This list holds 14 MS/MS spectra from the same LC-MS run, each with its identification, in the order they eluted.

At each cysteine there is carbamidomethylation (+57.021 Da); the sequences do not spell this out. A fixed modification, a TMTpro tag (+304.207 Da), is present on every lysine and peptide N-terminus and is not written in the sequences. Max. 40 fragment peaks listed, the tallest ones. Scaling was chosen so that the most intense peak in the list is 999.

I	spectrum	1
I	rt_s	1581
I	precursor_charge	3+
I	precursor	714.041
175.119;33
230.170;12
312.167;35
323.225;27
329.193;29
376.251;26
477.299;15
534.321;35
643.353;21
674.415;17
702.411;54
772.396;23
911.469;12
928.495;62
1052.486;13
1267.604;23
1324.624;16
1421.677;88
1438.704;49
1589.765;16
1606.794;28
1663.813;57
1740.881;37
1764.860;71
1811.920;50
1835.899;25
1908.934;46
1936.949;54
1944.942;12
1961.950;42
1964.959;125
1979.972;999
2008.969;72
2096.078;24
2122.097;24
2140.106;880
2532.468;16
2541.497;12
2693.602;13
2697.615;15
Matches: {"ATGPAPGPSGDRETAAAPGR": 0.99}
Theoretical neutral mass: 2139.0993 Da
Cleavages seen: 10 of 19
Species: Rattus norvegicus
Annotated peaks: 175.119 -> y1, 312.167 -> y3-NH3, 329.193 -> y3, 376.251 -> b1, 477.299 -> b2, 534.321 -> b3, 643.353 -> y7, 674.415 -> a5, 702.411 -> b5, 772.396 -> y8, 911.469 -> y9-NH3, 928.495 -> y9, 1267.604 -> y13-NH3, 1324.624 -> y14-NH3, 1421.677 -> y15-NH3, 1438.704 -> y15, 1589.765 -> y17-NH3, 1606.794 -> y17, 1663.813 -> y18, 1740.881 -> b16, 1764.860 -> y19, 1811.920 -> b17, 2140.106 -> precursor

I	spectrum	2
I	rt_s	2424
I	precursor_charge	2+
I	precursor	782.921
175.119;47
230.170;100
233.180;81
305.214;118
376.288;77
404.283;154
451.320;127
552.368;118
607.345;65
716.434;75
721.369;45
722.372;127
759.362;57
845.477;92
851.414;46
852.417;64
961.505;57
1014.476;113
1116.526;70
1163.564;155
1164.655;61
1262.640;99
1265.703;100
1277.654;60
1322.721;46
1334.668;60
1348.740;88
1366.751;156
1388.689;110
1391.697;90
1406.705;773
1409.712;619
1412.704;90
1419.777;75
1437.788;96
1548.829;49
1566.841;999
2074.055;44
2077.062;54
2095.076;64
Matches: {"VSDDEYTK": 0.90}
Theoretical neutral mass: 1563.8277 Da
Cleavages seen: 4 of 7
Species: Rattus norvegicus
Annotated peaks: 305.214 -> whole tag, 376.288 -> a1, 404.283 -> b1, 451.320 -> y1, 552.368 -> y2, 721.369 -> b4

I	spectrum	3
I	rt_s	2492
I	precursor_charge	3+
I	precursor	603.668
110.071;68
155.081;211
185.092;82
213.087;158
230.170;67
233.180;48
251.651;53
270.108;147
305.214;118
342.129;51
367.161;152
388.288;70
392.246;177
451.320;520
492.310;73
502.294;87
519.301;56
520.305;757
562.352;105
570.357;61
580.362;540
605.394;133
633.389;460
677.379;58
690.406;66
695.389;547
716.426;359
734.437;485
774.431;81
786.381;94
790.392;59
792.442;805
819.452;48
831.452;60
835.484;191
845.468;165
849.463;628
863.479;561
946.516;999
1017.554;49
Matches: {"SQITEPGPDEK": 0.99}
Theoretical neutral mass: 1807.9813 Da
Cleavages seen: 10 of 10
Species: Rattus norvegicus
Annotated peaks: 155.081 -> int. PG, 185.092 -> int. PD-CO, 213.087 -> int. PD, 270.108 -> int. GPD, 305.214 -> whole tag, 342.129 -> int. PDE, 367.161 -> int. PGPD, 392.246 -> b1, 451.320 -> y1, 492.310 -> a2, 502.294 -> b2-H2O, 520.305 -> b2, 562.352 -> y2-H2O, 580.362 -> y2, 605.394 -> a3, 633.389 -> b3, 677.379 -> y3-H2O, 695.389 -> y3, 716.426 -> b4-H2O, 734.437 -> b4, 774.431 -> y4-H2O, 792.442 -> y4, 831.452 -> y5-H2O, 835.484 -> a5, 845.468 -> b5-H2O, 849.463 -> y5, 863.479 -> b5, 946.516 -> y6, 1017.554 -> b7

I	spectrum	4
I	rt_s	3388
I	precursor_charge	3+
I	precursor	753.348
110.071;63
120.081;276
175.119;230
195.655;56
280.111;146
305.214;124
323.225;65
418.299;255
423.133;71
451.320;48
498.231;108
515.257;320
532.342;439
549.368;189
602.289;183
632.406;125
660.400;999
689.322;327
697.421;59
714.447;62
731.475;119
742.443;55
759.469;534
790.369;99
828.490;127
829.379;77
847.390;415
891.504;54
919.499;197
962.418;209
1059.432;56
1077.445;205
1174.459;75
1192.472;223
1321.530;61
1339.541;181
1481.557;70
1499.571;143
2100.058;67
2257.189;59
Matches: {"LNQVCFDDDGTSSPQDR": 0.99}
Theoretical neutral mass: 2257.0242 Da
Cleavages seen: 14 of 16
Species: Rattus norvegicus
Annotated peaks: 120.081 -> imm. F, 175.119 -> y1, 305.214 -> whole tag, 418.299 -> b1, 423.133 -> int. CFD, 498.231 -> y4-NH3, 515.257 -> y4, 532.342 -> b2, 602.289 -> y5, 632.406 -> a3, 660.400 -> b3, 689.322 -> y6, 731.475 -> a4, 742.443 -> b4-NH3, 759.469 -> b4, 790.369 -> y7, 829.379 -> y8-H2O, 847.390 -> y8, 891.504 -> a5, 919.499 -> b5, 962.418 -> y9, 1059.432 -> y10-H2O, 1077.445 -> y10, 1174.459 -> y11-H2O, 1192.472 -> y11, 1321.530 -> y12-H2O, 1339.541 -> y12, 1481.557 -> y13-H2O, 1499.571 -> y13

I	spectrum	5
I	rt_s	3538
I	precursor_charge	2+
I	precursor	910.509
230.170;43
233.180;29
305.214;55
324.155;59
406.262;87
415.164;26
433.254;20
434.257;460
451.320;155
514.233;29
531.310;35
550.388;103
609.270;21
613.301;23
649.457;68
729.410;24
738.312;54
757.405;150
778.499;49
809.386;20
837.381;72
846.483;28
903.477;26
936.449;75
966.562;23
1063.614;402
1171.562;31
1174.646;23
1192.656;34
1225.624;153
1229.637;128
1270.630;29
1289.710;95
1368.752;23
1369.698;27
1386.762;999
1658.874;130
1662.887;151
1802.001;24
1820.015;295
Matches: {"EPPEPGMEVVK": 0.99}
Theoretical neutral mass: 1819.0047 Da
Cleavages seen: 9 of 10
Species: Rattus norvegicus
Annotated peaks: 305.214 -> whole tag, 324.155 -> int. PPE, 406.262 -> a1, 415.164 -> int. EPGM, 434.257 -> b1, 451.320 -> y1, 514.233 -> int. PGMEV, 531.310 -> b2, 550.388 -> y2, 609.270 -> int. PPEPGM, 613.301 -> int. PGMEVV, 649.457 -> y3, 729.410 -> a4, 757.405 -> b4, 778.499 -> y4, 966.562 -> y6, 1063.614 -> y7, 1171.562 -> b8, 1174.646 -> y8-H2O, 1192.656 -> y8, 1270.630 -> b9, 1289.710 -> y9, 1368.752 -> y10-H2O, 1369.698 -> b10, 1386.762 -> y10, 1820.015 -> precursor

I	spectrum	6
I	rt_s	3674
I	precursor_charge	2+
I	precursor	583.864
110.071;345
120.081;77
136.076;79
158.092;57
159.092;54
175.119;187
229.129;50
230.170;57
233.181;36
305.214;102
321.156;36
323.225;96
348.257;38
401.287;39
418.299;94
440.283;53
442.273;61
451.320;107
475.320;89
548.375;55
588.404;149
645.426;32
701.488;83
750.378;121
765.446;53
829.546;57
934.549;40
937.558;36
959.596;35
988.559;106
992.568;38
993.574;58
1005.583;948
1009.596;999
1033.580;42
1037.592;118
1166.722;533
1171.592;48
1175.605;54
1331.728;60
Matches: {"GILLQYR": 0.90}
Theoretical neutral mass: 1165.7144 Da
Cleavages seen: 5 of 6
Species: Rattus norvegicus
Annotated peaks: 136.076 -> imm. Y, 158.092 -> y1-NH3, 175.119 -> y1, 305.214 -> whole tag, 321.156 -> y2-NH3, 475.320 -> b2, 588.404 -> b3, 701.488 -> b4, 829.546 -> b5, 1166.722 -> precursor

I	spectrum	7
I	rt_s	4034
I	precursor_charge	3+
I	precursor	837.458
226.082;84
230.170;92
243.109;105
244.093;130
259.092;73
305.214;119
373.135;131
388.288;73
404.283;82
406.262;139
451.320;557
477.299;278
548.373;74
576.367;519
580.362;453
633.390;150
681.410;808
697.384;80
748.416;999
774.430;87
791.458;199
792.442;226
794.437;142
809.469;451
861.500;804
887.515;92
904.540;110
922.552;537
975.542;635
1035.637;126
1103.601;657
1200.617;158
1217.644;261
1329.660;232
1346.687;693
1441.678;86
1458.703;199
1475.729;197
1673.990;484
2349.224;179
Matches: {"TAVGDLNQNEEILQTEK": 0.99}
Theoretical neutral mass: 2509.3521 Da
Cleavages seen: 16 of 16
Species: Rattus norvegicus
Annotated peaks: 226.082 -> int. NE-H2O, 243.109 -> int. NQ, 244.093 -> int. NE, 259.092 -> int. EE, 305.214 -> whole tag, 373.135 -> int. NEE, 406.262 -> b1, 451.320 -> y1, 477.299 -> b2, 548.373 -> a3, 576.367 -> b3, 580.362 -> y2, 633.390 -> b4, 681.410 -> y3, 748.416 -> b5, 791.458 -> y4-H2O, 792.442 -> y4-NH3, 809.469 -> y4, 861.500 -> b6, 904.540 -> y5-H2O, 922.552 -> y5, 975.542 -> b7, 1035.637 -> y6, 1103.601 -> b8, 1200.617 -> b9-NH3, 1217.644 -> b9, 1329.660 -> b10-NH3, 1346.687 -> b10, 1458.703 -> b11-NH3, 1475.729 -> b11

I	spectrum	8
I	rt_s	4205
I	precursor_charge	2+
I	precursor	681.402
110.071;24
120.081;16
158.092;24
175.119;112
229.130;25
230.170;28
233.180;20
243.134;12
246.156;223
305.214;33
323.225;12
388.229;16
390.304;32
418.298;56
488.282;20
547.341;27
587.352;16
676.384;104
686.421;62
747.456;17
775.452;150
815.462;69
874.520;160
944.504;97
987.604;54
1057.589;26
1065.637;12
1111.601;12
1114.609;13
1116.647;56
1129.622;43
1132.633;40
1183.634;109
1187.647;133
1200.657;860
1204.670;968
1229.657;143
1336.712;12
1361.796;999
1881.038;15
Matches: {"IEEVVLEAR": 0.99}
Theoretical neutral mass: 1360.7887 Da
Cleavages seen: 8 of 8
Species: Rattus norvegicus
Annotated peaks: 158.092 -> y1-NH3, 175.119 -> y1, 229.130 -> y2-NH3, 246.156 -> y2, 305.214 -> whole tag, 390.304 -> a1, 418.298 -> b1, 488.282 -> y4, 547.341 -> b2, 587.352 -> y5, 676.384 -> b3, 686.421 -> y6, 747.456 -> a4, 775.452 -> b4, 815.462 -> y7, 874.520 -> b5, 944.504 -> y8, 987.604 -> b6, 1116.647 -> b7, 1361.796 -> precursor

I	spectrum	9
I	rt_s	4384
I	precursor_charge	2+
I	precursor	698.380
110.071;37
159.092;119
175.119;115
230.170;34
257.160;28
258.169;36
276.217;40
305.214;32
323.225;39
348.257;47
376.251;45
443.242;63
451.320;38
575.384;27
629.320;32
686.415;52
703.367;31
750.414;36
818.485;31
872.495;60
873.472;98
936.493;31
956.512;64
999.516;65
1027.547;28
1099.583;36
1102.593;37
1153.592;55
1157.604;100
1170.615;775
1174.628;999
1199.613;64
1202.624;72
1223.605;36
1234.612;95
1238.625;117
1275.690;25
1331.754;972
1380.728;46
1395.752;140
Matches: {"AM(+15.99)GIGWWVR": 0.90}
Theoretical neutral mass: 1394.7454 Da
Cleavages seen: 6 of 8
Species: Rattus norvegicus
Annotated peaks: 159.092 -> imm. W, 175.119 -> y1, 257.160 -> y2-NH3, 305.214 -> whole tag, 348.257 -> a1, 376.251 -> b1, 443.242 -> y3-NH3, 629.320 -> y4-NH3, 686.415 -> b5-CH4SO, 703.367 -> y5, 750.414 -> b5, 872.495 -> b6-CH4SO, 873.472 -> y7, 936.493 -> b6, 956.512 -> y8-CH4SO, 1395.752 -> precursor

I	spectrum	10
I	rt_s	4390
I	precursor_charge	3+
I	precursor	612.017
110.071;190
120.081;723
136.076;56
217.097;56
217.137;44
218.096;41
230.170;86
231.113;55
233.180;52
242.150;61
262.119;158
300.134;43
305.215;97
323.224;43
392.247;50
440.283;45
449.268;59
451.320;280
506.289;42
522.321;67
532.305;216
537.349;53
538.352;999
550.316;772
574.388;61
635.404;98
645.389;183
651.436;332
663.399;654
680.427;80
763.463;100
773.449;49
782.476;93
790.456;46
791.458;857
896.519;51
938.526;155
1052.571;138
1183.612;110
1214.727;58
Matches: {"SGTLQFNMISK": 0.99}
Theoretical neutral mass: 1833.0316 Da
Cleavages seen: 10 of 10
Species: Rattus norvegicus
Annotated peaks: 120.081 -> imm. F, 242.150 -> int. LQ, 262.119 -> int. FN, 305.215 -> whole tag, 392.247 -> b1, 449.268 -> b2, 451.320 -> y1, 522.321 -> a3, 532.305 -> b3-H2O, 538.352 -> y2, 550.316 -> b3, 635.404 -> a4, 645.389 -> b4-H2O, 651.436 -> y3, 663.399 -> b4, 763.463 -> a5, 773.449 -> b5-H2O, 782.476 -> y4, 791.458 -> b5, 896.519 -> y5, 938.526 -> b6, 1052.571 -> b7, 1183.612 -> b8

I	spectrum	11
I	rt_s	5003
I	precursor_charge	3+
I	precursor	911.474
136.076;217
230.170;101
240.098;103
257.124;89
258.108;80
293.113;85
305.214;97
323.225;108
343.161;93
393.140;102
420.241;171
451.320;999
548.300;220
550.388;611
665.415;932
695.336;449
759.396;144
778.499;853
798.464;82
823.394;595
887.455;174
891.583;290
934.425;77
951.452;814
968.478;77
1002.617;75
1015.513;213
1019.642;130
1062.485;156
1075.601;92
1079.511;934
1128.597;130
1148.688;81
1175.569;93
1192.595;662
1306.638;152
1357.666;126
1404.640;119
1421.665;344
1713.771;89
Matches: {"DQM(+15.99)QQQLNDYEQLLDVK": 0.99}
Theoretical neutral mass: 2731.3984 Da
Cleavages seen: 16 of 16
Annotated peaks: 136.076 -> imm. Y, 240.098 -> int. EQ-H2O, 257.124 -> int. QQ, 258.108 -> int. EQ, 293.113 -> int. YE, 305.214 -> whole tag, 343.161 -> int. LND, 393.140 -> int. NDY, 420.241 -> b1, 451.320 -> y1, 548.300 -> b2, 550.388 -> y2, 665.415 -> y3, 695.336 -> b3, 759.396 -> b4-CH4SO, 778.499 -> y4, 823.394 -> b4, 887.455 -> b5-CH4SO, 891.583 -> y5, 934.425 -> b5-NH3, 951.452 -> b5, 1002.617 -> y6-NH3, 1015.513 -> b6-CH4SO, 1019.642 -> y6, 1062.485 -> b6-NH3, 1079.511 -> b6, 1128.597 -> b7-CH4SO, 1148.688 -> y7, 1175.569 -> b7-NH3, 1192.595 -> b7, 1306.638 -> b8, 1357.666 -> b9-CH4SO, 1404.640 -> b9-NH3, 1421.665 -> b9, 1713.771 -> b11

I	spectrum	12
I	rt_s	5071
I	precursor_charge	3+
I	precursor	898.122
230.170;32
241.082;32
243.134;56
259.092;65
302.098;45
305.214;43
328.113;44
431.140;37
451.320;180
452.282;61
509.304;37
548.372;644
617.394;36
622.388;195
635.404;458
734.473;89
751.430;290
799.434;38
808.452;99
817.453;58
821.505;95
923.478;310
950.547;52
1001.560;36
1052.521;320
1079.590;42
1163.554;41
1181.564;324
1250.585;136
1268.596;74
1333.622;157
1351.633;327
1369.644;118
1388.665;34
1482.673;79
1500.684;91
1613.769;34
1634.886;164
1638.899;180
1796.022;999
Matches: {"FGLEGDEESTMLEESVSPK": 0.99}
Theoretical neutral mass: 2691.3446 Da
Cleavages seen: 18 of 18
Species: Rattus norvegicus
Annotated peaks: 241.082 -> int. EE-H2O, 243.134 -> int. LE, 259.092 -> int. EE, 302.098 -> int. EGD, 305.214 -> whole tag, 431.140 -> int. EGDE, 451.320 -> y1, 452.282 -> b1, 509.304 -> b2, 548.372 -> y2, 617.394 -> y3-H2O, 622.388 -> b3, 635.404 -> y3, 734.473 -> y4, 751.430 -> b4, 808.452 -> b5, 821.505 -> y5, 923.478 -> b6, 950.547 -> y6, 1052.521 -> b7, 1079.590 -> y7, 1163.554 -> b8-H2O, 1181.564 -> b8, 1250.585 -> b9-H2O, 1268.596 -> b9, 1351.633 -> b10-H2O, 1369.644 -> b10, 1482.673 -> b11-H2O, 1500.684 -> b11, 1613.769 -> b12

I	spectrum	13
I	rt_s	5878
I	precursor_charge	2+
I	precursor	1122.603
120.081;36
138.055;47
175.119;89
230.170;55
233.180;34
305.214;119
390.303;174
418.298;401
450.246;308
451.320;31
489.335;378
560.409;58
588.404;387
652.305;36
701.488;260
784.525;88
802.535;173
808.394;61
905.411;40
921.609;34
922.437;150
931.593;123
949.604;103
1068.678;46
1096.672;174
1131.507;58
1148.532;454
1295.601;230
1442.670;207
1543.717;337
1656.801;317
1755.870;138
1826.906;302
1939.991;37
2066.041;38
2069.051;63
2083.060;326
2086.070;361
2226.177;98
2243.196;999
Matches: {"IAVLTFFPENGVSDFQR": 0.99}
Theoretical neutral mass: 2243.1911 Da
Cleavages seen: 12 of 16
Species: Rattus norvegicus
Annotated peaks: 120.081 -> imm. F, 175.119 -> y1, 305.214 -> whole tag, 390.303 -> a1, 418.298 -> b1, 450.246 -> y3, 489.335 -> b2, 560.409 -> a3, 588.404 -> b3, 652.305 -> y5, 701.488 -> b4, 784.525 -> b5-H2O, 802.535 -> b5, 808.394 -> y7, 905.411 -> y8-NH3, 921.609 -> a6, 922.437 -> y8, 931.593 -> b6-H2O, 949.604 -> b6, 1068.678 -> a7, 1096.672 -> b7, 1131.507 -> y10-NH3, 1148.532 -> y10, 1295.601 -> y11, 1442.670 -> y12, 1543.717 -> y13, 1656.801 -> y14, 1755.870 -> y15, 1826.906 -> y16

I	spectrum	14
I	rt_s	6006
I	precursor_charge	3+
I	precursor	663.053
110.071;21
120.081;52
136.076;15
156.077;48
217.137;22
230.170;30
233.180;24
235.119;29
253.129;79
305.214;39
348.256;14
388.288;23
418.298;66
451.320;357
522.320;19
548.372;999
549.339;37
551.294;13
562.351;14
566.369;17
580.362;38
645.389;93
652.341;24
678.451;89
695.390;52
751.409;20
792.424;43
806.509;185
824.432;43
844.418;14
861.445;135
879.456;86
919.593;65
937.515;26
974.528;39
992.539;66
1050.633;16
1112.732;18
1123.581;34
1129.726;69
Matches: {"LFLQLMLEDEK": 0.99}
Theoretical neutral mass: 1986.1357 Da
Cleavages seen: 9 of 10
Species: Rattus norvegicus
Annotated peaks: 120.081 -> imm. F, 305.214 -> whole tag, 418.298 -> b1, 451.320 -> y1, 562.351 -> y2-H2O, 580.362 -> y2, 678.451 -> b3, 695.390 -> y3, 806.509 -> b4, 824.432 -> y4, 919.593 -> b5, 937.515 -> y5, 1050.633 -> b6

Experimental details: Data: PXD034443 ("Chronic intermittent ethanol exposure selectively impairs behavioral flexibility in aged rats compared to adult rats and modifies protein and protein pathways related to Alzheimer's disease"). Taxonomy: Rattus norvegicus. Young adult (8 weeks) and aged (70 weeks) rats received ethanol or water by gavage every other day ten times, then were tested for spatial memory and behavioral flexibility. Hippocampal proteomes and phosphoproteomes were compared between ethanol- and water-treated rats within each age group using TMTpro multiplexing, with one plex per age group fractionated into many runs. Digestion of the proteins employed trypsin. The mass spectrometer was Q Exactive HF.